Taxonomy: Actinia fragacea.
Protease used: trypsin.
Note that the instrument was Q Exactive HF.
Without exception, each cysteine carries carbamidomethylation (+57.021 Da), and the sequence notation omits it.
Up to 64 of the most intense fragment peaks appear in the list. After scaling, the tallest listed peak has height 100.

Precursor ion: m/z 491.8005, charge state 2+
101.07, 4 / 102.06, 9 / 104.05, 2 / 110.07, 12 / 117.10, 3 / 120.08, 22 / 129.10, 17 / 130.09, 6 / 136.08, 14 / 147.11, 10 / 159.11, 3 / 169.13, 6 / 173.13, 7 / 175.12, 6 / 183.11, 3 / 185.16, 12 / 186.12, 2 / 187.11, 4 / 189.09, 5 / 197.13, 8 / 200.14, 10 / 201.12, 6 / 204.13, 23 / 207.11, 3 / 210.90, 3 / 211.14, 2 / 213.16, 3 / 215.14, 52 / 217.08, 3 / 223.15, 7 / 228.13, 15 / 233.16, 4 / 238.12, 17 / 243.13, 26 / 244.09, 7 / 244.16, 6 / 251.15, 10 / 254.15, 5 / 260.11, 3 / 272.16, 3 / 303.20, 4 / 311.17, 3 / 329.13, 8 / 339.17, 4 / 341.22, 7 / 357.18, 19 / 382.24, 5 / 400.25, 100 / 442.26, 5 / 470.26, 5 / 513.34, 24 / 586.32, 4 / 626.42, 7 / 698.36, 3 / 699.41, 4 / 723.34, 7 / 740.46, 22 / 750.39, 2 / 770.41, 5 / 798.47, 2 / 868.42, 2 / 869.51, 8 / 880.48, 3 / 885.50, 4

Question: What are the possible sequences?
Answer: IENIGVLPK, probability 99%

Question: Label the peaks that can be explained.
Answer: 102.06 is imm E; 129.10 is y1-18; 130.09 is y1-17; 147.11 is y1; 215.14 is a2; 243.13 is b2; 244.16 is y2; 339.17 is b3-18; 357.18 is b3; 442.26 is a4; 470.26 is b4; 513.34 is y5; 626.42 is y6; 740.46 is y7; 869.51 is y8

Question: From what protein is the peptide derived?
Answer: Dynein assembly factor 1, axonemal-like (LOC116306433, A0A6P8IYV9, Actinia tenebrosa), residues 120 to 128.

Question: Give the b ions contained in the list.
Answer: b2, b3 and b4.

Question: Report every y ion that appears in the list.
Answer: y1, y2, y5, y6, y7 and y8.

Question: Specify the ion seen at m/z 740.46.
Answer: m/z 740.46, ion y7, the last 7 residues (NIGVLPK), charge 1+.